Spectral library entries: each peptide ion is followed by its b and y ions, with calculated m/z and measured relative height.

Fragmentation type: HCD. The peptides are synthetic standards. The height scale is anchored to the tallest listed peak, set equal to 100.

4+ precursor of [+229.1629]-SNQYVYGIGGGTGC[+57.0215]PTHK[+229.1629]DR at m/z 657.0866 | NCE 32
1. 736.367 100 [y12 2+]
2. 821.435 58 [b5]
3. 707.857 30 [y11 2+]
4. 722.367 27 [b4]
5. 902.952 27 [y15 2+]
6. 559.304 26 [b3]
7. 1041.520 21 [b7]
8. 679.346 11 [y10 2+]
9. 792.909 9 [y13 2+]
10. 175.119 8 [y1]
11. 600.311 6 [y8 2+]
12. 984.499 6 [b6]
13. 431.245 3 [b2]
14. 491.785 3 [y6 2+]
15. 650.835 3 [y9 2+]
16. 491.247 2 [y12 3+]
17. 635.326 2 [y16 3+]

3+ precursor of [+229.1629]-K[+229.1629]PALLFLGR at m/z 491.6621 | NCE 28
1. 491.347 100 [b5 2+]
2. 294.218 46 [b1 2+]
3. 434.805 8 [b4 2+]
4. 564.881 8 [b6 2+]
5. 886.551 8 [y8]
6. 175.119 5 [y1]
7. 443.779 5 [y8 2+]
8. 649.934 5 [b8 2+]
9. 621.423 4 [b7 2+]
10. 378.263 3 [b3 2+]
11. 587.428 2 [b1]
12. 605.377 2 [y5]

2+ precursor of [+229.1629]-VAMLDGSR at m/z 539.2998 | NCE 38
1. 319.172 100 [y3]
2. 759.427 42 [b5]
3. 175.119 30 [y1]
4. 531.316 25 [b3]
5. 329.239 20 [b1]
6. 400.276 18 [b2]
7. 749.361 18 [y7]
8. 644.400 10 [b4]
9. 816.449 7 [b6]
10. 903.481 5 [b7]
11. 678.324 4 [y6]
12. 434.199 3 [y4]
13. 547.283 2 [y5]

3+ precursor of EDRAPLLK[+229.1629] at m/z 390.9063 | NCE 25
1. 376.276 100 [y1]
2. 489.360 79 [y2]
3. 682.352 41 [b6]
4. 472.215 28 [b4]
5. 285.138 25 [b5 2+]
6. 245.184 8 [y2 2+]
7. 602.444 7 [y3]
8. 341.680 4 [b6 2+]
9. 521.335 3 [y7 2+]
10. 236.611 2 [b4 2+]
11. 401.178 2 [b3]
12. 463.821 2 [y6 2+]
13. 569.268 2 [b5]
14. 350.252 1 [y4 2+]

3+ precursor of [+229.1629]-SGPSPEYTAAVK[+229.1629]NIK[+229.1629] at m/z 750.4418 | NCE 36
1. 376.276 100 [y1]
2. 846.508 94 [y11 2+]
3. 784.404 92 [b6]
4. 558.308 88 [b4]
5. 603.403 79 [y3]
6. 317.202 72 [b1]
7. 960.661 71 [y4]
8. 374.224 64 [b2]
9. 880.983 61 [b13 2+]
10. 967.062 59 [y14 2+]
11. 938.551 51 [y13 2+]
12. 565.887 49 [y6 2+]
13. 823.961 48 [b12 2+]
14. 733.461 45 [y9 2+]
15. 1130.766 40 [y6]
16. 1190.589 39 [b10]
17. 489.360 38 [y2]
18. 601.405 38 [y7 2+]
19. 937.525 38 [b14 2+]
20. 947.467 36 [b7]
21. 480.834 35 [y4 2+]
22. 530.368 33 [y5 2+]
23. 1059.729 32 [y5]
24. 1201.803 30 [y7]
25. 651.929 27 [y8 2+]
26. 1119.552 25 [b9]
27. 1302.851 24 [y8]
28. 1289.657 23 [b11]
29. 890.024 19 [y12 2+]
30. 1465.914 10 [y9]
31. 797.982 8 [y10 2+]
32. 1692.010 8 [y11]
33. 471.276 4 [b3]
34. 1779.042 4 [y12]

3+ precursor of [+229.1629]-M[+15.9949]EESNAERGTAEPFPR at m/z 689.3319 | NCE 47
1. 516.293 100 [y4]
2. 175.119 42 [y1]
3. 272.172 38 [y2]
4. 874.442 17 [y8]
5. 716.373 14 [y6]
6. 515.775 10 [y9 2+]
7. 645.336 6 [y5]
8. 672.836 6 [y12 2+]
9. 817.420 6 [y7]
10. 635.291 5 [b3]
11. 419.240 4 [y3]
12. 506.248 4 [b2]
13. 210.124 3 [y3 2+]
14. 615.815 3 [y11 2+]
15. 836.366 3 [b5]
16. 845.395 3 [y15 2+]
17. 377.206 2 [b1]
18. 780.874 2 [y14 2+]

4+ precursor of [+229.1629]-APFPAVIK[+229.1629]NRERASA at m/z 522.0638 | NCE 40
1. 301.207 100 [b1]
2. 545.328 74 [b3]
3. 770.960 48 [y12 2+]
4. 595.683 35 [y14 3+]
5. 514.309 28 [y12 3+]
6. 686.915 15 [y10 2+]
7. 713.418 15 [b5]
8. 722.433 15 [y11 2+]
9. 398.260 12 [b2]
10. 637.381 9 [y9 2+]
11. 893.020 9 [y14 2+]
12. 404.225 7 [y4]
13. 518.329 7 [b10 3+]
14. 844.494 7 [y13 2+]
15. 563.332 5 [y13 3+]
16. 812.487 4 [b6]
17. 177.087 3 [y2]
18. 533.268 3 [y5]
19. 561.343 3 [b11 3+]
20. 580.839 3 [y8 2+]
21. 613.377 3 [b12 3+]
22. 345.188 2 [y6 2+]
23. 458.279 2 [y10 3+]

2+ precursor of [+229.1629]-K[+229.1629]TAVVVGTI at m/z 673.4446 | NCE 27
1. 528.863 100 [b6 2+]
2. 607.897 88 [b8 2+]
3. 479.328 47 [b5 2+]
4. 557.373 41 [b7 2+]
5. 429.794 13 [b4 2+]
6. 957.650 12 [b5]
7. 233.150 8 [y2]
8. 858.581 7 [b4]
9. 1056.718 6 [b6]
10. 389.239 4 [y4]
11. 1113.740 4 [b7]
12. 290.171 3 [y3]
13. 488.308 3 [y5]
14. 759.513 2 [b3]
15. 132.102 1 [y1]
16. 587.428 1 [b1]

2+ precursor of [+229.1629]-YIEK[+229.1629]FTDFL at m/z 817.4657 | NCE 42
1. 393.234 100 [b1]
2. 678.384 52 [b7 2+]
3. 635.360 46 [b3]
4. 506.318 39 [b2]
5. 496.813 17 [b4 2+]
6. 570.347 8 [b5 2+]
7. 620.871 7 [b6 2+]
8. 999.571 6 [y6]
9. 1128.614 6 [y7]
10. 279.170 4 [y2]
11. 1241.698 4 [y8]
12. 751.918 2 [b8 2+]
13. 132.102 1 [y1]

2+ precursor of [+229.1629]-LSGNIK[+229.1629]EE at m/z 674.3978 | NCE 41
1. 601.351 100 [b4]
2. 343.254 57 [b1]
3. 634.361 54 [y3]
4. 1005.541 40 [y7]
5. 714.435 36 [b5]
6. 430.286 29 [b2]
7. 487.308 25 [b3]
8. 536.350 17 [b6 2+]
9. 747.445 17 [y4]
10. 918.509 16 [y6]
11. 600.871 14 [b7 2+]
12. 861.488 7 [y5]

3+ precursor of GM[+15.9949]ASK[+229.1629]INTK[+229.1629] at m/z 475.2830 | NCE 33
1. 610.392 100 [y7 2+]
2. 591.366 89 [y3]
3. 477.323 65 [y2]
4. 574.874 65 [y6 2+]
5. 205.064 45 [b2]
6. 376.276 41 [y1]
7. 704.450 24 [y4]
8. 531.358 23 [y5 2+]
9. 276.101 15 [b3]
10. 360.699 14 [b5 2+]
11. 720.391 7 [b5]

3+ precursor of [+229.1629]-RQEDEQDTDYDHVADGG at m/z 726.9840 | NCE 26
1. 812.850 100 [b11 2+]
2. 881.379 55 [b12 2+]
3. 673.805 45 [b9 2+]
4. 565.767 41 [b7 2+]
5. 379.703 35 [b4 2+]
6. 555.252 14 [y6]
7. 930.914 14 [b13 2+]
8. 418.193 10 [y5]
9. 248.088 8 [y3]
10. 444.225 8 [b5 2+]
11. 833.342 8 [y8]
12. 1049.417 8 [y10]
13. 319.125 6 [y4]
14. 755.336 6 [b10 2+]
15. 1421.545 6 [y13]
16. 508.254 4 [b6 2+]
17. 616.291 2 [b8 2+]